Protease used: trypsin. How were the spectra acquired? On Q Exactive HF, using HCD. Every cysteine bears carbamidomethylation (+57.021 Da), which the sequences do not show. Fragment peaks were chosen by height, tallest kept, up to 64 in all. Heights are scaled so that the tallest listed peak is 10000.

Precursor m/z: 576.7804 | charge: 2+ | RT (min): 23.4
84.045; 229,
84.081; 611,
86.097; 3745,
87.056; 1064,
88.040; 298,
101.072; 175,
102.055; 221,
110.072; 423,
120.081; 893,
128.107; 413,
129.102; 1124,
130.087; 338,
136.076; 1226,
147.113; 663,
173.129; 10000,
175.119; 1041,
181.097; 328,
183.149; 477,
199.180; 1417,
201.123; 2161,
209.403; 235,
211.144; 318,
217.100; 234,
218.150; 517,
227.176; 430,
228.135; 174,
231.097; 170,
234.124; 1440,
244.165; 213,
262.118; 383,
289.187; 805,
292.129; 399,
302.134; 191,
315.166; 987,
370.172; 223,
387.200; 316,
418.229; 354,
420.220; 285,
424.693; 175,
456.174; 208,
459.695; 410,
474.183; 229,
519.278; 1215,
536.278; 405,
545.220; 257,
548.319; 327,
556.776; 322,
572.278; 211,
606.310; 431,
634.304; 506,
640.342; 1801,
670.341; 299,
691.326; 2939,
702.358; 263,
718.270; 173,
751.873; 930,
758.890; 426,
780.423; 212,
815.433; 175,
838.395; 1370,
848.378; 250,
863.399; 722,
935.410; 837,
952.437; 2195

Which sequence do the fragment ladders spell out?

The 2+ precursor ion, m/z 576.7804, has neutral mass 1151.546 Da.

From the C-terminus, the y series, with water plus one proton (19.018) as its origin:
y1 147.113: +128.095 = K
y2 218.150: +71.037 = A
y3 289.187: +71.037 = A
y4 418.229: +129.042 = E
y5 519.278: +101.049 = T
y6 634.304: +115.026 = D
y7 691.326: +57.022 = G
y8 838.395: +147.069 = F
y9 952.437: +114.042 = N
End of the y ladder to MH+: 200.12 = possibly L/I + S, or T + V

Beginning at a proton (1.007), read the b ions from the N-terminus:
b2 201.123: +200.116 = possibly L/I + S, or T + V
b3 315.166: +114.043 = N
b 935.410: +620.244 = a stretch of undetermined residues
Going from the last b ion to the whole peptide (MH+ minus water): 199.13 = possibly A + K

What the steps support is [gap 200.116]NFGDTEAAK; they leave the rest open.

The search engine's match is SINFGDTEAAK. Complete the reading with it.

200.116: SI, 200.116 by calculation
The peptide's calculated mass is 1151.546 Da.

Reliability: firm
Annotation: 147.113 y1+, 218.150 y2+, 289.187 y3+, 418.229 y4+, 519.278 y5+, 634.304 y6+, 691.326 y7+, 838.395 y8+, 952.437 y9+, 201.123 b2+, 315.166 b3+, 935.410 b9+, 129.102 y1-H2O+, 130.087 y1-NH3+, 173.129 a2+, 228.135 internal IN, 231.097 internal TE, 234.124 internal NF-CO, 262.118 internal NF, 302.134 internal TEA, 84.045 imm(E-H2O), 84.081 imm(K-NH3), 86.097 imm(L/I), 87.056 imm(N), 88.040 imm(D), 102.055 imm(E), 120.081 imm(F)